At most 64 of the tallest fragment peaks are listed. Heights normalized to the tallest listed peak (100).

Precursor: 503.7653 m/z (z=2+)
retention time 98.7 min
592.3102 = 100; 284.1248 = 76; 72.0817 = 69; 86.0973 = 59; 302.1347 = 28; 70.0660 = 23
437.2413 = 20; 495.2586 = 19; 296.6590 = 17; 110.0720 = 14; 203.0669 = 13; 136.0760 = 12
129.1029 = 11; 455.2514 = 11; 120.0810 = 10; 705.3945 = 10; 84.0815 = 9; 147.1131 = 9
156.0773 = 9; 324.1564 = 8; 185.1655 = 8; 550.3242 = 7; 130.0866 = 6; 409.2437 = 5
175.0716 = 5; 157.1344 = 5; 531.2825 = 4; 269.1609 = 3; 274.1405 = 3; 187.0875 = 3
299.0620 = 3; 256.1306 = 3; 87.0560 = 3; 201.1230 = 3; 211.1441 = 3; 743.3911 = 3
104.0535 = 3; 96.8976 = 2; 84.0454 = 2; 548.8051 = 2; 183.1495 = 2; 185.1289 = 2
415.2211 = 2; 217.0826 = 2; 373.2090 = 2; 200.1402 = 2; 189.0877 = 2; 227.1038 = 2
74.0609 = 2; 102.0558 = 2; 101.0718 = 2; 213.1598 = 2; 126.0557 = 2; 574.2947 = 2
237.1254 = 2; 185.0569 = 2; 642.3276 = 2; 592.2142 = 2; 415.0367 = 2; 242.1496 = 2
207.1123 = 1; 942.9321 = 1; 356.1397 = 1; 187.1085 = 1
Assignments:
mz,ion
156.0773,y1+
269.1609,y2+
495.2586,y4+
592.3102,y5+
296.6590,y5++
705.3945,y6+
203.0669,b2+
302.1347,b3+
415.2211,b4+
574.2947,y5-H2O+
185.0569,b2-H2O+
284.1248,b3-H2O+
175.0716,a2+
274.1405,a3+
183.1495,internal-LP-CO
185.1655,internal-VL-CO
187.1085,internal-SV
211.1441,internal-LP
213.1598,internal-VL
227.1038,internal-PE
324.1564,internal-PPE
437.2413,internal-LPPE
70.0660,imm. P
72.0817,imm. V
84.0454,imm. E-H2O
86.0973,imm. L/I
102.0558,imm. E
110.0720,imm. H
First choice: DSVLPPEIH
Match confidence: 99%
Modifications: none | Elemental formula: C45H71N11O15 | Error: +2.9 ppm | Explained intensity: 78% | Bonds covered: 6 of 8 | Protein: Immunity-related GTPase family M protein 3 (Igtp, Q9DCE9) | Organism: Mus musculus | Measured neutral mass: 1005.516 Da | Stretches of unproven order: D1-S2, P6-E7

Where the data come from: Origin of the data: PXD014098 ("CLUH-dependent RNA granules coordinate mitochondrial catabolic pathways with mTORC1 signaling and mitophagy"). This one is from Mus musculus. Sample conditions: material: primary hepatocytes; genotype: liver-specific Cluh knockout. The proteins underwent trypsin digestion. Setup: Q Exactive, HCD.